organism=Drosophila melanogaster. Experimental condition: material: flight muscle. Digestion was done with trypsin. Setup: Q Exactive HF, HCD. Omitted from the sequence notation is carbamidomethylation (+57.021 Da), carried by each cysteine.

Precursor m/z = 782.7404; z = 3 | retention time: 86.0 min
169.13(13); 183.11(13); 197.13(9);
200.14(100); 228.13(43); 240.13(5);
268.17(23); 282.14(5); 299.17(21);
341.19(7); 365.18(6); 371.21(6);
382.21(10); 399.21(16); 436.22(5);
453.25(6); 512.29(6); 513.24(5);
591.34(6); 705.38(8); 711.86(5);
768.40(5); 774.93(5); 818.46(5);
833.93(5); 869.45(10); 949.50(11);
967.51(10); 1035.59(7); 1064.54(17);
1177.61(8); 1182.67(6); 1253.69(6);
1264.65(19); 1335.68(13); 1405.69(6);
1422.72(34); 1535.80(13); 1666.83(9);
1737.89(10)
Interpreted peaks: 341.19: y3 +GHK | 591.34: y5 +HL | 705.38: y6 +N | 818.46: y7 +L | 949.50: y8 +M | 1064.54: y9 +D | 1177.61: y10 +I | 1264.65: y11 +S | 1335.68: y12 +A | 1422.72: y13 +S | 711.86: y13^2 | 1535.80: y14 +I | 768.40: y14^2 | 1666.83: y15 +M | 833.93: y15^2 | 1737.89: y16 +A | 869.45: y16^2 | 967.51: y18^2 +PV | 228.13: b2 +NI | 299.17: b3 +A | 1405.69: y13-NH3 | 282.14: b3-NH3 | 200.14: a2 | 169.13: internal PV-CO | 197.13: internal PV | 268.17: internal PVA | 382.21: internal ANPV | 399.21: internal PVAM | 512.29: internal PVAMI
Possible sequences:
- NIANPVAMISASIDMLNHLGHK, almost certain
Molecular formula: C101H168N30O30S2
Calculated monoisotopic mass: 2345.1984 Da
Mass error: +0.4 ppm
Matched intensity: 87%
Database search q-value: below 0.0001
Measured neutral mass: 2345.199 Da